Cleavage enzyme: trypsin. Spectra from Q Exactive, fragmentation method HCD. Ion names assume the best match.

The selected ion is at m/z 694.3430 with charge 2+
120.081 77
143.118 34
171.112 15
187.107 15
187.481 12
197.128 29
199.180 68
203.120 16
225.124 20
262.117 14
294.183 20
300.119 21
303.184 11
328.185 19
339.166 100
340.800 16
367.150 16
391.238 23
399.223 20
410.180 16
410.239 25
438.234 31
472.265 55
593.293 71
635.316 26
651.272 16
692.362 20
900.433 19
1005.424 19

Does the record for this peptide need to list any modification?
Yes, the peptide carries cyclisation to pyroglutamate on the N-terminus.

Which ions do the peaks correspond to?
y2 at 294.183, y5 at 593.293, y6 at 692.362, b2 at 225.124, b3 at 339.166, b4 at 438.234, a2 at 197.128, a4 at 410.239, internal PSD at 300.119, immonium F at 120.081

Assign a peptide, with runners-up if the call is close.
[-17.0265]-QLNVEEVPSDFK
Estimated confidence: 99%

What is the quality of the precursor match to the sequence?
Since the calculated m/z is 694.3406, the error works out to +3.4 ppm.

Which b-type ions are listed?
b2, b3 and b4.